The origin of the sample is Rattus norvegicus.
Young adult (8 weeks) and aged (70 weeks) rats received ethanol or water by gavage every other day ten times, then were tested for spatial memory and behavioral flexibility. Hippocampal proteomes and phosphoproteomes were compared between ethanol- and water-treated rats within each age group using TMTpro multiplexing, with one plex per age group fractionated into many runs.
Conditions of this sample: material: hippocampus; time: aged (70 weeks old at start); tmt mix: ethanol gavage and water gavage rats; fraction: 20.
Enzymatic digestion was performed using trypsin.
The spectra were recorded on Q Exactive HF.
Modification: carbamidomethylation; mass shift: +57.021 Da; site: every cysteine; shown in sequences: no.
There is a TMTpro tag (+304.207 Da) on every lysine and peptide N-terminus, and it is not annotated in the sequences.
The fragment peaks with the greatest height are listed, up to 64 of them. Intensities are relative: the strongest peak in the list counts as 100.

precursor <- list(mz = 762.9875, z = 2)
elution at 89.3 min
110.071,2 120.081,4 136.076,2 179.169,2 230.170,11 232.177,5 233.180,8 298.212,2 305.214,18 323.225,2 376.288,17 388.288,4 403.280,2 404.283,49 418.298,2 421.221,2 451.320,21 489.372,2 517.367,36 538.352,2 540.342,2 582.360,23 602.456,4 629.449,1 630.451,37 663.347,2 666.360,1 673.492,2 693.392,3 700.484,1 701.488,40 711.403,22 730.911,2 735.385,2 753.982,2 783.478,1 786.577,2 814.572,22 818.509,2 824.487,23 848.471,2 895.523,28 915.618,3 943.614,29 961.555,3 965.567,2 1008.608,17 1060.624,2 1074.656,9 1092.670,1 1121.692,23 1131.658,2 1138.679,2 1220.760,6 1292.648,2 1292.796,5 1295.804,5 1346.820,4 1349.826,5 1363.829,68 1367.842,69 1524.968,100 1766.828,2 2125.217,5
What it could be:
1. VLLALEMK | firm
Mods: only the fixed ones
Bonds covered: 7 of 7
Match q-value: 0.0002
Protein: ATP-binding cassette, subfamily A (ABC1), member 8a (Abca8a, D3ZCF8)
Protein positions: 604-611
Protein's organism: Rattus norvegicus
Observed mass: 1523.960 Da
Order not shown by the fragments: none
Explained peaks: {"1524.968": "parent", "404.283": "b1", "701.488": "b4", "630.451": "b3", "517.367": "b2", "943.614": "b6", "895.523": "y5", "582.360": "y2", "824.487": "y4", "1121.692": "y7", "814.572": "b5", "711.403": "y3", "451.320": "y1", "305.214": "tag ion", "1008.608": "y6", "376.288": "a1", "1074.656": "b7", "602.456": "a3", "693.392": "y3-H2O", "915.618": "a6", "786.577": "a5", "489.372": "a2", "673.492": "a4", "298.212": "int LLA", "753.982": "parent-H2O++"}